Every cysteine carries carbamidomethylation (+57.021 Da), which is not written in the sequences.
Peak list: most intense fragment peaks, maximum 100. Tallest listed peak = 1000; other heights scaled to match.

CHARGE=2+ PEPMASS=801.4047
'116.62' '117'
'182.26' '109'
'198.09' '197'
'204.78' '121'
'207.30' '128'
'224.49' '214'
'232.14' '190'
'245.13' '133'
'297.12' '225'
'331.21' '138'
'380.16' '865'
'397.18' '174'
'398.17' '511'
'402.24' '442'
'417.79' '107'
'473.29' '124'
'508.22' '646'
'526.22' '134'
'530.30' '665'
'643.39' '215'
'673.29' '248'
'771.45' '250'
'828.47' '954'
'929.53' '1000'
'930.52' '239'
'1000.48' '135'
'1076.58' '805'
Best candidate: (pyro)-QAGGTQFTGGALGAAVRG
P(correct): 99%
Mods: cyclisation to pyroglutamate on the N-terminus | Formula: C68H108N22O23 | Cleavages seen: 12 of 17 | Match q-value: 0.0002 | Species: Verticillium dahliae
Explained peaks: 232.14 is y2, 297.12 is b4, 331.21 is y3, 380.16 is b5-H2O, 398.17 is b5, 402.24 is y4, 473.29 is y5, 508.22 is b6-H2O, 526.22 is b6, 530.30 is y6, 643.39 is y7, 673.29 is b7, 771.45 is y9, 828.47 is y10, 929.53 is y11, 1076.58 is y12

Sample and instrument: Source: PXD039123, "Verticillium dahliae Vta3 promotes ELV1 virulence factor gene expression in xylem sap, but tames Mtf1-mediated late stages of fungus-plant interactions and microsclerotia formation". The material is from Verticillium dahliae JR2. Sample details: strain: JR2; material: mycelium; medium: potato dextrose medium; time: 5 days growth; extract: GFP-Trap pull-down eluate. Peptides were produced with trypsin as the protease. Which instrument? Q Exactive HF. The software merged each recognised isotope cluster into one peak at charge 1.